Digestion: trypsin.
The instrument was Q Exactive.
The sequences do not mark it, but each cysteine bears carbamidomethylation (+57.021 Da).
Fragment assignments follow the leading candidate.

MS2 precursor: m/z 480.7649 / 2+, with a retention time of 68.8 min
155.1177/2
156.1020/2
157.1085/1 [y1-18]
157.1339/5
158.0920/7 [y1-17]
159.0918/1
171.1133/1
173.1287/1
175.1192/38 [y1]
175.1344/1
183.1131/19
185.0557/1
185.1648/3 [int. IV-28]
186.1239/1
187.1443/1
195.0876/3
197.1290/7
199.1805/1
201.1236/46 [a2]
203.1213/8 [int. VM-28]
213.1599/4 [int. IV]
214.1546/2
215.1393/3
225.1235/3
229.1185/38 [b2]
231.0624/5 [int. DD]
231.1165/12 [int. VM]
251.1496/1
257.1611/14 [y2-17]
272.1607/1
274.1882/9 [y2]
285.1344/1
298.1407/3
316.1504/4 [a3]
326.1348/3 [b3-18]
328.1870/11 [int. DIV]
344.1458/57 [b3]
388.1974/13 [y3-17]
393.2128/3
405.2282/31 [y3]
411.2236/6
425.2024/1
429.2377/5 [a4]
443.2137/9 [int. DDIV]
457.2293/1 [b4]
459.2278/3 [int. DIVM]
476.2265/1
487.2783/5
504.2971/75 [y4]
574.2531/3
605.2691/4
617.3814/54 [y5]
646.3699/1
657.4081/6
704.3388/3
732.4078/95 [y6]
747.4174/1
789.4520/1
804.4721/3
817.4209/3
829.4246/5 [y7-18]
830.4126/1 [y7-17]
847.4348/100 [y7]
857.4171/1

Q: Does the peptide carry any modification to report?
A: Nope.

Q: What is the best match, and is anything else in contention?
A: {"IDDIVMVR": "99%"}

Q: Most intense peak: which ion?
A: m/z 847.4348 is y7: the last 7 residues (DDIVMVR), charge 1+.

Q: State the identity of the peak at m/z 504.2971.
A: The peak at m/z 504.2971 is the ion y4, which here means the last 4 residues (VMVR), charge 1+.

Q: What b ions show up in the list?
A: b2, b3 and b4.

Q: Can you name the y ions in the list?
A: y1, y2, y3, y4, y5, y6 and y7.